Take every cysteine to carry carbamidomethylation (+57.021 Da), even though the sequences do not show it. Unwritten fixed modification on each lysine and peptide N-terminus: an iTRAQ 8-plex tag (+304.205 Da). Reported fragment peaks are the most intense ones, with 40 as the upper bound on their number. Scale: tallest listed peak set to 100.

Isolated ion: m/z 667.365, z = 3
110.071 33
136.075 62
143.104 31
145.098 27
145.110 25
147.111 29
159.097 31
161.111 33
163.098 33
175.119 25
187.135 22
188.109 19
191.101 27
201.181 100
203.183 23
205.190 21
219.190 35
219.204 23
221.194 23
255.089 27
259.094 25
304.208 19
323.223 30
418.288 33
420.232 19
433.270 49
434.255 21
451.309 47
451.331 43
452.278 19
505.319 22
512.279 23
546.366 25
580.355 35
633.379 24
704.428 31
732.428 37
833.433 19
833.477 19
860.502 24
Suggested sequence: QIGEQYLANVEK [almost certain, 99%]
Formula: C75[13C]14H146N22[15N]2O27
Backbone bonds with an ion: 6 of 11
Peak labels: 451.309 (y1), 580.355 (y2), 433.270 (b1), 546.366 (b2), 732.428 (b4), 860.502 (b5), 704.428 (a4), 136.075 (imm. Y)

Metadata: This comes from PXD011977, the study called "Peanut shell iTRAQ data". In terms of species, the sample is from Arachis hypogaea. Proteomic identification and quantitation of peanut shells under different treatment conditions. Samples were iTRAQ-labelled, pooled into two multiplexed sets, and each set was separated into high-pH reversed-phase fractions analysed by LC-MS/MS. The sample: run type: fraction series; material: shell; extract: high-pH reversed-phase peptide fraction; itraq channels: mixed treatment conditions. The protein sample was treated with trypsin for digestion. Measurements were performed with TripleTOF 5600 as the instrument.